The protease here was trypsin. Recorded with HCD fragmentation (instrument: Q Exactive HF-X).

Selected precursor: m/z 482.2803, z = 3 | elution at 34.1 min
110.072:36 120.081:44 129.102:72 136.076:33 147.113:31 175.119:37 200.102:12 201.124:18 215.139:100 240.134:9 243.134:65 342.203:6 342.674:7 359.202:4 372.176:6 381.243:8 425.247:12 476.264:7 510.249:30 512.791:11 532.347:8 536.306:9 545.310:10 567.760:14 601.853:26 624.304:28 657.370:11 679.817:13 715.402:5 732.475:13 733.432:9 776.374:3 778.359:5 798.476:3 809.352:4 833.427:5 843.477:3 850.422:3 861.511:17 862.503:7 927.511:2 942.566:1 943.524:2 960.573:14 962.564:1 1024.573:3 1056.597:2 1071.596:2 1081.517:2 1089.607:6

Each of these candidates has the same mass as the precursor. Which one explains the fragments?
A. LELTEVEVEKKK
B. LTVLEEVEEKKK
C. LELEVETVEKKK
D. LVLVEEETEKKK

Chosen: C (LELEVETVEKKK). b and y ions with a match: 6 for A, 3 for B, 8 for C and 2 for D.

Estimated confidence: 99%
Fragment ions: y1 = 147.113, y4 = 532.347, y7 = 861.511, y8 = 960.573, y9 = 1089.607, y9^2+ = 545.310, y10^2+ = 601.853, b2 = 243.134, y1-18 = 129.102, y8-18 = 942.566, y9-18 = 1071.596, y9-18^2+ = 536.306, y11-18^2+ = 657.370, a2 = 215.139, internal TV = 201.124, internal LEV = 342.203, internal ELE = 372.176